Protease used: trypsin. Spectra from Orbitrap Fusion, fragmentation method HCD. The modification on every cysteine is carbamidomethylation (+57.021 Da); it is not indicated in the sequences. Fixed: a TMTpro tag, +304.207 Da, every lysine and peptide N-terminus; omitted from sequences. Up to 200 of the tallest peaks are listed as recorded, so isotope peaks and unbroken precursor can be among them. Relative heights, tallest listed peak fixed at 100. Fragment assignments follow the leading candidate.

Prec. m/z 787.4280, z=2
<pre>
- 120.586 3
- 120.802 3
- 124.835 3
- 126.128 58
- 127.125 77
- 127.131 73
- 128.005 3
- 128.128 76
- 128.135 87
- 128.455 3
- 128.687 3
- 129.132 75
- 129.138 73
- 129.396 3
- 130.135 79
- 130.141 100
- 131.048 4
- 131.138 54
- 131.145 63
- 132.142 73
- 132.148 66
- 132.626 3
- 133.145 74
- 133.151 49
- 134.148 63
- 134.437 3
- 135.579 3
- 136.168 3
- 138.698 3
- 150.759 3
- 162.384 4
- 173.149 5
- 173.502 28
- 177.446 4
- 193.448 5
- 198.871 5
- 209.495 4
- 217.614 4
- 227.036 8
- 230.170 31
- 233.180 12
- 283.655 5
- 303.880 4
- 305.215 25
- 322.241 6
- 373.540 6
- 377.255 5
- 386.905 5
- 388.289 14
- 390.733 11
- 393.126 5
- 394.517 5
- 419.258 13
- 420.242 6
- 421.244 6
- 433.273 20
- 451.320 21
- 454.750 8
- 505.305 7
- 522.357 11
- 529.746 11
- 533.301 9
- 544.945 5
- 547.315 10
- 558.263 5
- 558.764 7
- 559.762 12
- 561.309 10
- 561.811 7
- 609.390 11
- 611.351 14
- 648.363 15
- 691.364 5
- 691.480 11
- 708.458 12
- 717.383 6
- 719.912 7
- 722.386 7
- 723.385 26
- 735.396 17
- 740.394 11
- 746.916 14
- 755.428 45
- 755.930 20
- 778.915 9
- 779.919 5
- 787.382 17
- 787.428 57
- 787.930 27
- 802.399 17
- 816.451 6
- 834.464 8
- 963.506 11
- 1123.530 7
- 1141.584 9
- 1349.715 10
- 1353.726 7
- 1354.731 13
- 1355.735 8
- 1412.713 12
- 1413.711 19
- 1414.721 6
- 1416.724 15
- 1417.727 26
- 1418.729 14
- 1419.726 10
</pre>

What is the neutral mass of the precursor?
By the relation M = (m/z − 1.00728) × 2, M is 1572.841 Da.

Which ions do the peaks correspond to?
451.320 is y1 +K | 611.351 is y2 +C | 740.394 is y3 +E | 1141.584 is y7 | 433.273 is b1 +Q | 547.315 is b2 +N | 648.363 is b3 +T | 735.396 is b4 +S | 834.464 is b5 +V | 963.506 is b6 +E | 1123.530 is b7 +C | 722.386 is y3-H2O | 454.750 is y5-H2O 2+ | 717.383 is b4-H2O | 816.451 is b5-H2O | 778.915 is precursor-NH3 2+ | 787.428 is precursor 2+ | 305.215 is whole tag | 126.128 is reporter ion | 127.125 is reporter ion | 127.131 is reporter ion | 128.128 is reporter ion | 128.135 is reporter ion | 129.132 is reporter ion | 129.138 is reporter ion | 130.135 is reporter ion | 130.141 is reporter ion | 131.138 is reporter ion | 131.145 is reporter ion | 132.142 is reporter ion | 132.148 is reporter ion | 133.145 is reporter ion | 133.151 is reporter ion | 134.148 is reporter ion | 787.930 is precursor 2+ iso1

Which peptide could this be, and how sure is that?
QNTSVECK, probability 99%

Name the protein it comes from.
S-phase cyclin A-associated protein in the ER (Scaper, A0ABK0M1U7), residues 61 to 68; number of other genes with the same peptide: 1.